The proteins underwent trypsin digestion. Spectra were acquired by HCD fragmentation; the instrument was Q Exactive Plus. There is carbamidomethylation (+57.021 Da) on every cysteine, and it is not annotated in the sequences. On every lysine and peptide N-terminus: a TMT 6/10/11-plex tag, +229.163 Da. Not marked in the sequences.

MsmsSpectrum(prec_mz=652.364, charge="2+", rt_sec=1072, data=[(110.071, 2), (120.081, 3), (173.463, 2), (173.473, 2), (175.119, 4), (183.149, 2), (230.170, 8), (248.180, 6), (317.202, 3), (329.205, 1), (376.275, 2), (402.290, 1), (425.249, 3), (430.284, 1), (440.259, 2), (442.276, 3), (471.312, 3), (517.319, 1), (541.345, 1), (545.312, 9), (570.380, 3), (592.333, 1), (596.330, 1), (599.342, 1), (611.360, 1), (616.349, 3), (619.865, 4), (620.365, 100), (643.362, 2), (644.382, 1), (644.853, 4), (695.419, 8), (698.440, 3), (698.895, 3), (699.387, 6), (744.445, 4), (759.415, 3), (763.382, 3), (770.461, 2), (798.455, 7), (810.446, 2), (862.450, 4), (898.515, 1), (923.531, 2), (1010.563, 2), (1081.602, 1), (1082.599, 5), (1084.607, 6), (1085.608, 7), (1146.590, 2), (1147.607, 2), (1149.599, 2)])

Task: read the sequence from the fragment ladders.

The 2+ precursor at m/z 652.364 corresponds to a neutral mass of 1302.713 Da.

y series read C-terminus first; origin at water plus a proton (19.018):
y1 175.119: +156.101 = R
y ion 442.276: +267.157 = a stretch of undetermined residues
y ion 541.345: +99.069 = V
y ion 759.415: +218.070 = tentatively A + M(+15.99), or M + S, order unknown
The whole peptide (MH+) lies 544.31 above the last y ion, matching a stretch of undetermined residues

b series, N-terminal residue first, counted from a proton (1.007):
b1 317.202: +316.195 = S with the terminal +229.16
b2 430.284: +113.082 = L/I
b3 545.312: +115.028 = D
b4 616.349: +71.037 = A
b5 763.382: +147.033 = M(+15.99)
b6 862.450: +99.068 = V

These singly charged ions give only part of the sequence: SLDAM[Oxidation]V[gap 267.157]R. L = Leu or Ile.

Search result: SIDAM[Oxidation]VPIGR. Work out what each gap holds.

267.157: PIG, 267.158 by calculation
Its calculated mass is 1302.717 Da, and the precursor gives 1302.713.

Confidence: 99%
Fragment matches: 175.12 = y1+, 230.17 = cleaved tag, 317.20 = b1+, 402.29 = a2+, 425.25 = y4-NH3+, 430.28 = b2+, 442.28 = y4+, 517.32 = a3+, 541.35 = y5+, 545.31 = b3+, 616.35 = b4+, 620.37 = precursor-CH4SO++, 643.36 = precursor-H2O++, 695.42 = y7-CH4SO+, 699.39 = b5-CH4SO+, 759.42 = y7+, 763.38 = b5+, 798.46 = b6-CH4SO+, 810.45 = y8-CH4SO+, 862.45 = b6+, 923.53 = y9-CH4SO+